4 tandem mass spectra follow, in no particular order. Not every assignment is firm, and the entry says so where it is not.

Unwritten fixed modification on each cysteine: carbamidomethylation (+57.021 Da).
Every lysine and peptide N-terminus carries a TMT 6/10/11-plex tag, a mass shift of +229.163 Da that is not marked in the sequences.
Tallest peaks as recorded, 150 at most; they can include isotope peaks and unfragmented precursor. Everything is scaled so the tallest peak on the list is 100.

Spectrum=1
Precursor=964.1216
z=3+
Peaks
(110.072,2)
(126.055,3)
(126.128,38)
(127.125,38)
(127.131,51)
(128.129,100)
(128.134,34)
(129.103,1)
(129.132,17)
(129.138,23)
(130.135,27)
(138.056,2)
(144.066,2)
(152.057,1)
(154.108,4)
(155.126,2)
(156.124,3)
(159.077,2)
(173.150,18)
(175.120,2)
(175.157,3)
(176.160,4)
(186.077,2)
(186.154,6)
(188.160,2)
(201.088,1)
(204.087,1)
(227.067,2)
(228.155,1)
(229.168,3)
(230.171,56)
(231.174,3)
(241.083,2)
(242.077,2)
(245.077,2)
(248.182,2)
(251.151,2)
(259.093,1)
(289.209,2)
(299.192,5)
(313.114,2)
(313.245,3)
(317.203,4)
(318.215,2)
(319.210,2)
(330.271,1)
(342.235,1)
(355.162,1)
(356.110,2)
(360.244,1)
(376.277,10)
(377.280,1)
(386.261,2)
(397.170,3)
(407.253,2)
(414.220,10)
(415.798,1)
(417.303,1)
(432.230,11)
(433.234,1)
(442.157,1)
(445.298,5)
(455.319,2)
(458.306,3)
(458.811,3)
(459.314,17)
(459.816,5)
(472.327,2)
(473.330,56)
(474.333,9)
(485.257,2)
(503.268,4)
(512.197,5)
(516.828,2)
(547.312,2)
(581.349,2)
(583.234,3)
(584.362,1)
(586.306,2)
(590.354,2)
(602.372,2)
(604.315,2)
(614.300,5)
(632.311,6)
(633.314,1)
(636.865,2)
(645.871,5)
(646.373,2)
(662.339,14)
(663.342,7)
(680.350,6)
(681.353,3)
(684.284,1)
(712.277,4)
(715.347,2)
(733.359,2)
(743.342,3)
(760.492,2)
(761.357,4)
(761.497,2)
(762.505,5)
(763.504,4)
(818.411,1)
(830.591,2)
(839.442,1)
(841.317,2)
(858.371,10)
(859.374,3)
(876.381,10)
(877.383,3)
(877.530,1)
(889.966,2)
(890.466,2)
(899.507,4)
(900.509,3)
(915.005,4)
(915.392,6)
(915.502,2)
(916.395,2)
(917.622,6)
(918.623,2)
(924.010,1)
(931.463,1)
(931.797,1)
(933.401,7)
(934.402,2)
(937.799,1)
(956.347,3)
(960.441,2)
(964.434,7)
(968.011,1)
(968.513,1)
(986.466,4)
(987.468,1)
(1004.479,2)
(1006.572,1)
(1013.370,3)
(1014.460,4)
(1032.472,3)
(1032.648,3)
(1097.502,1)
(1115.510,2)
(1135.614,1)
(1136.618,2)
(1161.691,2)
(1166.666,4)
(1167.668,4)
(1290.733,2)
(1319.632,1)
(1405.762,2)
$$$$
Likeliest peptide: S(+79.97)DAEEDGVTGSQDEEDSKPK
Probability correct: 0.98
Assignments: 128.129 -> reporter, 230.171 -> whole tag, 473.330 -> y2, 127.131 -> reporter, 126.128 -> reporter, 127.125 -> reporter, 128.134 -> reporter, 130.135 -> reporter, 129.138 -> reporter, 459.314 -> y4++, 129.132 -> reporter, 414.220 -> b2-H3PO4, 376.277 -> y1, 858.371 -> b6-H3PO4, 474.333 -> y2 isotope, 915.392 -> b7-H3PO4, 917.622 -> y4, 512.197 -> b2, 614.300 -> b4-H3PO4, 459.816 -> y4++ isotope, 645.871 -> y7++, 1014.460 -> b8-H3PO4, 712.277 -> b4, 743.342 -> b5-H3PO4, 859.374 -> b6-H3PO4 isotope, 231.174 -> whole tag isotope, 956.347 -> b6, 583.234 -> b3, 1032.648 -> y5, 1013.370 -> b7, 397.170 -> b1, 455.319 -> y2-H2O, 485.257 -> b3-H3PO4, 1290.733 -> y7, 841.317 -> b5, 516.828 -> y5++, 1161.691 -> y6, 636.865 -> y7-H2O++, 830.591 -> y3, 916.395 -> b7-H3PO4 isotope, 889.966 -> y12++, 646.373 -> y7++ isotope, 581.349 -> y6++, 918.623 -> y4 isotope, 1115.510 -> b9-H3PO4, 890.466 -> y12++ isotope, 1405.762 -> y8, 931.797 -> prec-H3PO4+++ isotope, 839.442 -> y11++, 377.280 -> y1 isotope, 684.284 -> a4, 968.011 -> y14++, 968.513 -> y14++ isotope, 931.463 -> prec-H3PO4+++, 415.798 -> y3++

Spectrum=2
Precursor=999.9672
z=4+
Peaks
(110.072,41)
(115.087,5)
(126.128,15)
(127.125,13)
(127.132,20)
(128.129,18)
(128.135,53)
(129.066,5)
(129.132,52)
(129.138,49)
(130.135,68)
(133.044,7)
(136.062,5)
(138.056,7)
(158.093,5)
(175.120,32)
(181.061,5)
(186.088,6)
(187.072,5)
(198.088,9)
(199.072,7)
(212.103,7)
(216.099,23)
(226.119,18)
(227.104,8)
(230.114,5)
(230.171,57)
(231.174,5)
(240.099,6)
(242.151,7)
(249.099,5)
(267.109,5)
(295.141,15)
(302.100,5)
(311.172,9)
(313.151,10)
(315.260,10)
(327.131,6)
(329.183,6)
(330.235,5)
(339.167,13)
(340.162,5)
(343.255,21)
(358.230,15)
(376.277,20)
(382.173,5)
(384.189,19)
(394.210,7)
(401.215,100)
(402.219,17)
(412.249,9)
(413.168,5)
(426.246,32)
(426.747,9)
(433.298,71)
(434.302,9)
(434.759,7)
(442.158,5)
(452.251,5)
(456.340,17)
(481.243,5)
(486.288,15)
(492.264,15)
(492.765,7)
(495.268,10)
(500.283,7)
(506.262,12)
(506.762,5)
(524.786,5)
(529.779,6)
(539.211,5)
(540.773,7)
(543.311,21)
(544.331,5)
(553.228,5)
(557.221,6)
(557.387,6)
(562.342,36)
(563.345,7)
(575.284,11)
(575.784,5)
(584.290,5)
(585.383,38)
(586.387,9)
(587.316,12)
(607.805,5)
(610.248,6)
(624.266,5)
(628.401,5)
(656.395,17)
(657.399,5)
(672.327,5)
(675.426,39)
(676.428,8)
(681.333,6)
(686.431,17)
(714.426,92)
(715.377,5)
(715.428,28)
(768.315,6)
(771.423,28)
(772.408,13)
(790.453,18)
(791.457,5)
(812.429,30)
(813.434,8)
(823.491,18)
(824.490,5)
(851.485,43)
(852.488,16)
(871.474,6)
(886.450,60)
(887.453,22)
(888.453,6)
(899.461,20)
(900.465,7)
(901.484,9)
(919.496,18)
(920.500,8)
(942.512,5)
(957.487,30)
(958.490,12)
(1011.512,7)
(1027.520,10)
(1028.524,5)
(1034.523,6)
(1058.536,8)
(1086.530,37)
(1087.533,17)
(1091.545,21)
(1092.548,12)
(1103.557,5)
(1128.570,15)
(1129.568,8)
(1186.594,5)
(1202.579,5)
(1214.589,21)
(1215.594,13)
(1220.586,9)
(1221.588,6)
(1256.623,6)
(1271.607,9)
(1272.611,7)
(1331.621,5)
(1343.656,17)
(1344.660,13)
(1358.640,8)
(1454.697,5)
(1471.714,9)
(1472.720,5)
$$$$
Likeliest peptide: no reliable match

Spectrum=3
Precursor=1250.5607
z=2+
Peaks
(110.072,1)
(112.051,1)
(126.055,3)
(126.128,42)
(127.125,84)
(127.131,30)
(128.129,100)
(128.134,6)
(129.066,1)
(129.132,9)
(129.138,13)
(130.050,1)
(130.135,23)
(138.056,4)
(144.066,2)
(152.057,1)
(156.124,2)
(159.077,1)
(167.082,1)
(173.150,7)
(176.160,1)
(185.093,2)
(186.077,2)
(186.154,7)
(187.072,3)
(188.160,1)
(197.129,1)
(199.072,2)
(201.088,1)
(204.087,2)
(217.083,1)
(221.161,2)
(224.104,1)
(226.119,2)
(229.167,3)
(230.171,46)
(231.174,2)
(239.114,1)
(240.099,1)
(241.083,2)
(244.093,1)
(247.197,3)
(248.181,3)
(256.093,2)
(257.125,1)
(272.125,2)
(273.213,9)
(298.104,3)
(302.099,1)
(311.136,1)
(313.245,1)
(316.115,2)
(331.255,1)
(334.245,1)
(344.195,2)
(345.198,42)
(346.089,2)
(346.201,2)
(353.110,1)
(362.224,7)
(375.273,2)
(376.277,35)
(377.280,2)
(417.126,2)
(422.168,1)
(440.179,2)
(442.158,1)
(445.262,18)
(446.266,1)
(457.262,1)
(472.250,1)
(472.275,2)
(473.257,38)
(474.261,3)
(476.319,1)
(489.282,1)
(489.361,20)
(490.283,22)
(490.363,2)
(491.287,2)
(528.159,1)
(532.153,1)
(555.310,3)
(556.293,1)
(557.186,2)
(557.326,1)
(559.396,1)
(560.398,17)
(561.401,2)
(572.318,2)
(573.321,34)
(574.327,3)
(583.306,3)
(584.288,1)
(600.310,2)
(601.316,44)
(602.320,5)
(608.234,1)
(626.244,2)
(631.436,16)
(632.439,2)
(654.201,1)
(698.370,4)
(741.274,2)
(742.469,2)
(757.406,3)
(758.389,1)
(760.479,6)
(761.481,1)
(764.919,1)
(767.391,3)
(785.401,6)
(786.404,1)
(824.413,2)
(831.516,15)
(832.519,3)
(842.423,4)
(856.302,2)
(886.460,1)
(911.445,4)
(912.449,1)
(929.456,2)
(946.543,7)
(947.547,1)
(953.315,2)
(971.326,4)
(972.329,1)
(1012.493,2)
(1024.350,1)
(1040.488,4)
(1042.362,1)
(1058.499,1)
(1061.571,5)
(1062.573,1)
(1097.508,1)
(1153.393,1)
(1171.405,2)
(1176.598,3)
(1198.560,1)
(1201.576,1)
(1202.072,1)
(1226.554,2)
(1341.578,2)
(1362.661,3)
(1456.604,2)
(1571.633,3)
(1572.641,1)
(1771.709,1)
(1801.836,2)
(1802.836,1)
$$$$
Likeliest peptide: DQQPSGS(+79.97)EGEDDDAEAALK
Probability correct: 0.99
Assignments: 128.129 -> reporter, 127.125 -> reporter, 230.171 -> whole tag, 601.316 -> b3, 345.198 -> b1, 126.128 -> reporter, 473.257 -> b2, 376.277 -> y1, 573.321 -> a3, 127.131 -> reporter, 130.135 -> reporter, 489.361 -> y2, 445.262 -> a2, 560.398 -> y3, 631.436 -> y4, 831.516 -> y6, 129.138 -> reporter, 129.132 -> reporter, 946.543 -> y7, 785.401 -> b5, 128.134 -> reporter, 760.479 -> y5, 1061.571 -> y8, 602.320 -> b3 isotope, 911.445 -> b7-H3PO4, 1040.488 -> b8-H3PO4, 698.370 -> b4, 842.423 -> b6, 474.261 -> b2 isotope, 583.306 -> b3-H2O, 1176.598 -> y9, 574.327 -> a3 isotope, 757.406 -> a5, 298.104 -> internal EGE-H2O, 187.072 -> internal EG, 1571.633 -> b13-H3PO4, 832.519 -> y6 isotope, 1362.661 -> y11, 767.391 -> b5-H2O, 377.280 -> y1 isotope, 632.439 -> y4 isotope, 742.469 -> y5-H2O, 346.201 -> b1 isotope, 1801.836 -> y16-H3PO4, 1341.578 -> b11-H3PO4, 316.115 -> internal EGE, 490.363 -> y2 isotope, 561.401 -> y3 isotope, 231.174 -> whole tag isotope, 1456.604 -> b12-H3PO4, 824.413 -> b6-H2O, 346.089 -> internal DDD, 226.119 -> internal QP, 185.093 -> internal PS, 272.125 -> internal AEA, 1226.554 -> b10-H3PO4, 417.126 -> internal GEDD, 947.547 -> y7 isotope, 1201.576 -> prec-H3PO4++, 201.088 -> internal AE, 584.288 -> b3-NH3, 446.266 -> a2 isotope, 1097.508 -> b9-H3PO4, 1062.573 -> y8 isotope, 167.082 -> internal PS-H2O, 1202.072 -> prec-H3PO4++ isotope, 1572.641 -> b13-H3PO4 isotope, 912.449 -> b7-H3PO4 isotope, 786.404 -> b5 isotope, 159.077 -> internal EG-CO, 302.099 -> internal GED, 1802.836 -> y16-H3PO4 isotope, 761.481 -> y5 isotope, 257.125 -> internal QQ, 1771.709 -> b15-H3PO4

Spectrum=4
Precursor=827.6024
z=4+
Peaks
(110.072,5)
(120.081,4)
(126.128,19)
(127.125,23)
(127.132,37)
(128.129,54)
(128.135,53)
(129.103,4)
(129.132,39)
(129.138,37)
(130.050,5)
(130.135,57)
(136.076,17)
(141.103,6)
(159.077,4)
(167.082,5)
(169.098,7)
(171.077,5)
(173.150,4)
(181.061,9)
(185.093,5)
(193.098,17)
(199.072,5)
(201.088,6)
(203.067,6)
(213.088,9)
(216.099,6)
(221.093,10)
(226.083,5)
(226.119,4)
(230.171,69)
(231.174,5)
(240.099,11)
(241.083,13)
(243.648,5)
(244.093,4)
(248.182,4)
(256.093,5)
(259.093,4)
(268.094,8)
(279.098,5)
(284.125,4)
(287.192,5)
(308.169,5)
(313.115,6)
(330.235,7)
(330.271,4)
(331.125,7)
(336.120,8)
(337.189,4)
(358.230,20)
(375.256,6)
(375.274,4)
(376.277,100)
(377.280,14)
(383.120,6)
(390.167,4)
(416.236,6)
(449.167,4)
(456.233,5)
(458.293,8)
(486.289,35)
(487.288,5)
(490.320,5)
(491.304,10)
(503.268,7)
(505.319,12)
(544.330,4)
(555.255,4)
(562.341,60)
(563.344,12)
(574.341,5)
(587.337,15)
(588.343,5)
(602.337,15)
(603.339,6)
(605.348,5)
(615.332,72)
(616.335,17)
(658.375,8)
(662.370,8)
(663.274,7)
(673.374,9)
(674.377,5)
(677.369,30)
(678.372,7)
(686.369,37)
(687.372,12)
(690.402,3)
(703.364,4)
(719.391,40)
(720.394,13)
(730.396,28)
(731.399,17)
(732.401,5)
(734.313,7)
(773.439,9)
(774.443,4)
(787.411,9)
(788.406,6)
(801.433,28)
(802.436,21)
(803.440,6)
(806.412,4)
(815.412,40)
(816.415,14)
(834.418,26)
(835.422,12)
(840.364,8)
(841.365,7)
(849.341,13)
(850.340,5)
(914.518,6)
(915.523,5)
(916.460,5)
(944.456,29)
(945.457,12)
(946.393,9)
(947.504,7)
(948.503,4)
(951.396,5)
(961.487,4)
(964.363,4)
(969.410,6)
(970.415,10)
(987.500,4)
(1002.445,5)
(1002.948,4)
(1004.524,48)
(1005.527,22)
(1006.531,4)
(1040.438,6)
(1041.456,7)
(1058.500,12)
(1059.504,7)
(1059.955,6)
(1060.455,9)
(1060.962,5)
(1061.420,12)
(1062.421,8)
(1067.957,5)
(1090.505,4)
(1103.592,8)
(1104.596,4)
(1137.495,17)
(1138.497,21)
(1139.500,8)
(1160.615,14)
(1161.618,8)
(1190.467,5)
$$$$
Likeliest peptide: GAQEAEENPDADREFDDES(+79.97)SEDGEK
Probability correct: 0.50
Also possible: GAQEAEENPDADREFDDESS(+79.97)EDGEK (confidence 0.50)
Positional isomers that this scan does not fully resolve.
Assignments, assuming the first: 376.277 -> y1, 615.332 -> b4, 230.171 -> whole tag, 562.341 -> y3, 130.135 -> reporter, 128.129 -> reporter, 128.135 -> reporter, 815.412 -> b6, 129.132 -> reporter, 686.369 -> b5, 127.132 -> reporter, 129.138 -> reporter, 486.289 -> b3, 677.369 -> y4, 944.456 -> b7, 127.125 -> reporter, 358.230 -> b2, 126.128 -> reporter, 616.335 -> b4 isotope, 587.337 -> a4, 377.280 -> y1 isotope, 816.415 -> b6 isotope, 241.083 -> internal EE-H2O, 945.457 -> b7 isotope, 505.319 -> y2, 563.344 -> y3 isotope, 1058.500 -> b8, 687.372 -> b5 isotope, 970.415 -> y15-H3PO4++, 213.088 -> internal PD, 1060.455 -> b17++ isotope, 787.411 -> a6, 658.375 -> a5, 458.293 -> a3, 678.372 -> y4 isotope, 1059.504 -> b8 isotope, 330.235 -> a2, 201.088 -> internal EA, 216.099 -> internal EN-CO, 788.406 -> a6 isotope, 1059.955 -> b17++, 287.192 -> b1, 185.093 -> internal PD-CO, 588.343 -> a4 isotope, 487.288 -> b3 isotope, 1060.962 -> b17++ 2nd isotope, 231.174 -> whole tag isotope, 916.460 -> a7, 226.083 -> internal EN-H2O, 1002.445 -> b16++, 544.330 -> y3-H2O, 806.412 -> y5, 120.081 -> Imm-F, 555.255 -> internal PDADR, 244.093 -> internal EN, 1002.948 -> b16++ isotope, 284.125 -> internal PDA, 259.093 -> internal EE

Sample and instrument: Organism(s): Mus musculus. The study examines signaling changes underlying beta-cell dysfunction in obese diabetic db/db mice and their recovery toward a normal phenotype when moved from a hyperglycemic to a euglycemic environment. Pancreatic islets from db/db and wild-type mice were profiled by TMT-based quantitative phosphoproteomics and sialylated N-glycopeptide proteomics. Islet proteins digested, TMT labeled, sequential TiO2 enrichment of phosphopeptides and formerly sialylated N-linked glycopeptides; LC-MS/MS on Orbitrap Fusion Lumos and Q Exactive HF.